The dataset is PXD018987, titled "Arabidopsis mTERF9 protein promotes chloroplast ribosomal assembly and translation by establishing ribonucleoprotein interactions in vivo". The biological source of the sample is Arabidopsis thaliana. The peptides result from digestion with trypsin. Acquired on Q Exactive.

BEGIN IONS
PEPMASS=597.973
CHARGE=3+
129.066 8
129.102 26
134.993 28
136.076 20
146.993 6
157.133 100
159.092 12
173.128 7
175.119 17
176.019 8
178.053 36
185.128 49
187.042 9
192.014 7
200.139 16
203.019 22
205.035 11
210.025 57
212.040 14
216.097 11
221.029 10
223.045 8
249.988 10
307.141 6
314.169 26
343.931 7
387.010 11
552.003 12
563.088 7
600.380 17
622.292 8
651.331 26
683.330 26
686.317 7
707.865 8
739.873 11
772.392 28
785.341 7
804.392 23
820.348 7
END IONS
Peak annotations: a(2) = 157.133, y(1) = 175.119, b(2) = 185.128, b(3) = 314.169, y(6) = 600.380, y(13)-64(2+) = 651.331, y(13)(2+) = 683.330, y(14)(2+) = 739.873, y(15)-64(2+) = 772.392, y(15)(2+) = 804.392
Candidate: AIELPNAM(ox)ENAGAALIR and a sodium ion in place of a proton (+21.982 Da), position not fixed by the fragments (40%); something unlisted (60%)
Precursor neutral mass: 1790.897 Da